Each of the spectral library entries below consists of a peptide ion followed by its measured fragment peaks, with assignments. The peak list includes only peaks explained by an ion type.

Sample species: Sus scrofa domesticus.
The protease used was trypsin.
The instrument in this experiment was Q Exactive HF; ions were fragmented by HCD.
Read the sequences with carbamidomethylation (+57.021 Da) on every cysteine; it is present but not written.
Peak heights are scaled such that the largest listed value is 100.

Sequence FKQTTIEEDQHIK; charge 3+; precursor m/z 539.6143
120.081 45 imm(F)
129.102 100 y1-H2O
130.086 17 y1-NH3
147.113 23 y1
187.144 12 int(TI-CO)
202.119 4 int(QT-CO)
212.103 9 int(QT-H2O)
215.139 9 int(TI)
223.156 10 int(HI-CO)
230.114 11 int(QT)
243.135 6 int(IE)
251.150 10 int(HI)
254.647 5 y4-NH3 2+
259.093 5 int(EE)
259.141 5 b2-NH3
260.198 12 y2
266.125 6 int(QH)
276.171 18 b2
294.661 10 b5-H2O 2+
313.151 10 int(QTT-H2O)
320.675 5 y5 2+
331.161 5 int(QTT)
381.150 9 int(DQH)
397.255 23 y3
404.231 13 b3
440.711 10 y7-H2O 2+
506.261 5 y8 2+
508.292 16 y4-NH3
510.197 6 int(EDQH)
525.316 12 y4
588.316 18 b5-H2O
606.326 24 b5
640.343 25 y5
662.332 6 y11-H2O 2+
701.400 6 b6-H2O
719.403 9 b6
751.376 8 y6-H2O
769.381 51 y6
880.418 21 y7-H2O
898.424 60 y7
1011.510 7 y8
1112.550 12 y9
Probability correct: 99%

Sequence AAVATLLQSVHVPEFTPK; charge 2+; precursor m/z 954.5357
143.082 6 b2
143.117 9 int(AV-CO)
147.113 12 y1
155.081 7 int(AT-H2O)
171.112 8 int(AV)
173.092 5 int(AT)
181.097 7 int(TP-H2O)
197.129 11 int(VP)
199.108 7 int(TP)
215.139 7 int(TL)
226.155 10 y2-H2O
227.102 7 int(PE)
237.135 5 int(VH)
242.151 28 b3
244.166 53 y2
313.188 11 b4
315.168 8 int(QSV)
345.214 10 y3
355.234 7 int(LLQ)
374.169 7 int(PEF)
396.225 20 b5-H2O
414.235 12 b5
423.236 9 int(SVHV)
428.249 6 int(LQSV)
475.220 12 int(PEFT)
492.283 9 y4
509.308 32 b6-H2O
527.320 19 b6
640.405 6 b7
700.371 10 y6-H2O
718.377 100 y6
798.434 8 y14 2+
817.447 16 y7
946.026 16 p-NH3 2+
1053.568 8 y9
1091.623 26 b11
1140.609 22 y10
1190.693 20 b12
1250.645 5 y11-H2O
1251.645 13 y11-NH3
1268.660 18 y11
1381.741 24 y12
1494.816 9 y13
1595.867 7 y14
1664.893 7 b16
Probability correct: 99%